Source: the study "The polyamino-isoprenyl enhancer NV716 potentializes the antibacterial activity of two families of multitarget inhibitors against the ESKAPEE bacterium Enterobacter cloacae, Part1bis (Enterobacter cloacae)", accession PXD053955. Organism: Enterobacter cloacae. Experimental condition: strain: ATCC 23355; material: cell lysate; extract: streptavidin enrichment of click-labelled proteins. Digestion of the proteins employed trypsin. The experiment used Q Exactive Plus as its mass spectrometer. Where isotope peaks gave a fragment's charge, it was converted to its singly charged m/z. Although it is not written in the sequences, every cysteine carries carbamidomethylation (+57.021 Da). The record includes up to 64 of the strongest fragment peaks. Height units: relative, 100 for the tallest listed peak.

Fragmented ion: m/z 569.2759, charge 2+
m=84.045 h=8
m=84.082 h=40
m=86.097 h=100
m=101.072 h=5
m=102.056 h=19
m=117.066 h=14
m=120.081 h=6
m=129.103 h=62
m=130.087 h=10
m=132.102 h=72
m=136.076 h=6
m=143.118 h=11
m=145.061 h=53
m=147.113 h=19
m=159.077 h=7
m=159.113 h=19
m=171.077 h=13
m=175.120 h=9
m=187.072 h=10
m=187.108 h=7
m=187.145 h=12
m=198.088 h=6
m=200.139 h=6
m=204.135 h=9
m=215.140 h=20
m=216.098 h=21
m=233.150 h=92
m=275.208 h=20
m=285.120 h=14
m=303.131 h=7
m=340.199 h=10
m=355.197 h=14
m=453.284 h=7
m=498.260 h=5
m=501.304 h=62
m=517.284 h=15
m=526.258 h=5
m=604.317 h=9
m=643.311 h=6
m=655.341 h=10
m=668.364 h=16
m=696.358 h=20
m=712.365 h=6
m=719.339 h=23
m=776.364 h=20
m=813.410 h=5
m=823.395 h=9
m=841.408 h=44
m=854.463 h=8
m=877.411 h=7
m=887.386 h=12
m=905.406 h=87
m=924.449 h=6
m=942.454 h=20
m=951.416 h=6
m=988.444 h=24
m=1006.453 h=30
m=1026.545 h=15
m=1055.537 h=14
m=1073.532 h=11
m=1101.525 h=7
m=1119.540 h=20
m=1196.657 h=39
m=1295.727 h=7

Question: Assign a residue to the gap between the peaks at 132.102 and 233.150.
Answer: The match is threonine (T): gap 101.048, residue mass 101.048.

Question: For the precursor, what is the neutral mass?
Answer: 1136.537 Da [(m/z − 1.00728) × 2].

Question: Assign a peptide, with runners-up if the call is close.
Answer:
1. KAGM[Oxidation]LSDGETL	0.99

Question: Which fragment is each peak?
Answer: {"132.102": "y1", "233.150": "y2", "200.139": "b2", "517.284": "b5", "604.317": "b6", "719.339": "b7", "776.364": "b8", "905.406": "b9", "1006.453": "b10", "215.140": "y2-18", "340.199": "b4-64", "453.284": "b5-64", "655.341": "b7-64", "712.365": "b8-64", "841.408": "b9-64", "887.386": "b9-18", "942.454": "b10-64", "988.444": "b10-18", "877.411": "a9", "84.045": "Imm-E-18", "84.082": "Imm-K-17", "86.097": "Imm-L/I", "102.056": "Imm-E"}